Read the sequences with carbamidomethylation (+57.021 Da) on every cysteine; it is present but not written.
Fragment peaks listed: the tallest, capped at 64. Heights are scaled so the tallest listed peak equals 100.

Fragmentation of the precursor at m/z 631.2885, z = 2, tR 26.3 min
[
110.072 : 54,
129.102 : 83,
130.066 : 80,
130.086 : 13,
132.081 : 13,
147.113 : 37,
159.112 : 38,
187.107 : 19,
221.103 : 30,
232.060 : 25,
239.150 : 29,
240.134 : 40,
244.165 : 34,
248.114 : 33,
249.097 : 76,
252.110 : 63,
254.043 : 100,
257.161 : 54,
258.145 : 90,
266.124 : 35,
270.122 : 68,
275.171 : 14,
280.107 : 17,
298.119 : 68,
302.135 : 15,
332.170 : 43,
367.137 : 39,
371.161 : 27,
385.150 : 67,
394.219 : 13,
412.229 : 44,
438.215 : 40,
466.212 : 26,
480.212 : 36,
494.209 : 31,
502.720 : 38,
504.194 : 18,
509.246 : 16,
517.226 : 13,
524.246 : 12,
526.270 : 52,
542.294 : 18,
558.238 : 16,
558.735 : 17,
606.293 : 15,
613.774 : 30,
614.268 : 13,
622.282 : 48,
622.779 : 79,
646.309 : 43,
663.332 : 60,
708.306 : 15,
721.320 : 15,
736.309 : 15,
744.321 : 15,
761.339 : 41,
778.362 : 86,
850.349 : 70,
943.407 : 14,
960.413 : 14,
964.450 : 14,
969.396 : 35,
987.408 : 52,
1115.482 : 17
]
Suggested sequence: [Gln->pyro-Glu]-QWSVDHNHQK
Reliability: 0.99
Competing matches: -
PTMs: cyclisation to pyroglutamate on the N-terminus
Molecular formula: C55H76N18O17
Calculated mass: 1260.5636 Da
Explained intensity: 68%
Bonds covered: 8 of 9
Protein: Exonuclease 3'-5' domain-containing protein 2 (EXD2, Q9NVH0)
Observed mass: 1260.562 Da
Residues whose order the peaks leave open: Q1-W2
Interpreted peaks:
imm H	110.072
y1-H2O+	129.102
y1-NH3+	130.086
y1+	147.113
internal SV-CO	159.112
internal SV	187.107
internal HN	252.110
y2-H2O+	257.161
y2-NH3+	258.145
internal HQ	266.124
a2+	270.122
y2+	275.171
b2-H2O+	280.107
b2+	298.119
internal SVD	302.135
y5++	332.170
b3-H2O+	367.137
b3+	385.150
y3-H2O+	394.219
y3+	412.229
b4-H2O+	466.212
b8++	494.209
internal DHNH	504.194
y4-NH3+	509.246
internal HNHQ	517.226
y4+	526.270
b9++	558.238
b9++ 13C	558.735
precursor-H2O++	622.282
precursor-NH3++	622.779
y5-NH3+	646.309
y5+	663.332
a6+	708.306
b6+	736.309
y6-NH3+	761.339
y6+	778.362
b7+	850.349
y8+	964.450
b8-H2O+	969.396
b8+	987.408

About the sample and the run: Origin (species): Homo sapiens. Peptides were fragmented with HCD.